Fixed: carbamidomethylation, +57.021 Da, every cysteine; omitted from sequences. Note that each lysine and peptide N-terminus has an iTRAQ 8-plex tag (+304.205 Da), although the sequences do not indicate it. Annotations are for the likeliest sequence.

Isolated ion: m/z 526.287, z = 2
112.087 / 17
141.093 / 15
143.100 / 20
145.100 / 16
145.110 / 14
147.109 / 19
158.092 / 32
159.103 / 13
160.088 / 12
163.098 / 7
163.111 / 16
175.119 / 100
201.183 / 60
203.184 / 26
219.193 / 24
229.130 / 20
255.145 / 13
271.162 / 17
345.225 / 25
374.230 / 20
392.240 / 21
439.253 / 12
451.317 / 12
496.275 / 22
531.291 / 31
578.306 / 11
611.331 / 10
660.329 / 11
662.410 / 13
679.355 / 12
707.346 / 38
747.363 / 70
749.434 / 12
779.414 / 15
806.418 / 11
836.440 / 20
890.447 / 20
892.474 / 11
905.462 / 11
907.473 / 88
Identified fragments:
175.119 → y1 +R
345.225 → y3 +VA
531.291 → y5 +GE
660.329 → y6 +E
392.240 → b1 +S
578.306 → b3 +EG
707.346 → b4 +E
806.418 → b5 +V
158.092 → y1-NH3
229.130 → y2-NH3
679.355 → a4
112.087 → immonium R-NH3
What it could be:
- SEGEVAR (0.98)
Mods: only the fixed ones
Calculated monoisotopic mass: 1050.5612 Da
Share of listed intensity explained: 35%
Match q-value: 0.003
Species: Homo sapiens
Precursor neutral mass: 1050.559 Da

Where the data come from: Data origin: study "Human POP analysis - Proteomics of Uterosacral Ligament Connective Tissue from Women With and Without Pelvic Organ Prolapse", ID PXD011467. The material is from Homo sapiens. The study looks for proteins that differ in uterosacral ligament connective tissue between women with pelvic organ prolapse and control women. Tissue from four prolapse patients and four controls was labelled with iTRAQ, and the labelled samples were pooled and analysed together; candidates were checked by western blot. Experimental condition: material: uterosacral ligament connective tissue. Digestion was done with trypsin. The mass spectrometer was Q Exactive.